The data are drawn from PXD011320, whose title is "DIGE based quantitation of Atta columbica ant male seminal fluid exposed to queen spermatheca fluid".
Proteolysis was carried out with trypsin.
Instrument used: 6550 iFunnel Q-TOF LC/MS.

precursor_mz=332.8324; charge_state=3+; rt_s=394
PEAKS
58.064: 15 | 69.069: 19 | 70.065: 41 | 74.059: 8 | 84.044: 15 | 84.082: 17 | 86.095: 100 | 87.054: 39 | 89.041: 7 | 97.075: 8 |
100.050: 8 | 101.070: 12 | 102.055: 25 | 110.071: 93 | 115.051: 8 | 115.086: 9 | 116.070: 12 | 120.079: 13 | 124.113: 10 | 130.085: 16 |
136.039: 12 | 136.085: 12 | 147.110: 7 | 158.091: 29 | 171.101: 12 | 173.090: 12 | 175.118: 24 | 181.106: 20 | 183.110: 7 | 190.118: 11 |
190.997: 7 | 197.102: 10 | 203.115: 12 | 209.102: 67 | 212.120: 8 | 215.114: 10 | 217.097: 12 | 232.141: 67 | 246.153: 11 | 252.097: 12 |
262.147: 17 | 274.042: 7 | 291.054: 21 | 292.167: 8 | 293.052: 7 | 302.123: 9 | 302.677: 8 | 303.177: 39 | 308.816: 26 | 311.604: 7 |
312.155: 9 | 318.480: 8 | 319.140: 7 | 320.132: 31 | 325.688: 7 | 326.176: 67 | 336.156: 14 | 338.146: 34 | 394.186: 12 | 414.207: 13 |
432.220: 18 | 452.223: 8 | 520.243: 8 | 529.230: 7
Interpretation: HAEINEAGR, 0.99
PTMs: none
Formula: C40H65N15O15
Calculated mass: 995.4785 Da
Bonds covered: 6 of 8
Precursor neutral mass: 995.475 Da
Residues the ladder does not order: H1-A2, I4-N5
Assigned peaks:
* 175.118 = y1 +R
* 232.141 = y2 +G
* 303.177 = y3 +A
* 432.220 = y4 +E
* 209.102 = b2 +HA
* 338.146 = b3 +E
* 158.091 = y1-NH3
* 215.114 = y2-NH3
* 414.207 = y4-H2O
* 529.230 = y5-NH3
* 320.132 = b3-H2O
* 181.106 = a2
* 84.044 = imm E-H2O
* 86.095 = imm L/I
* 87.054 = imm N
* 102.055 = imm E
* 110.071 = imm H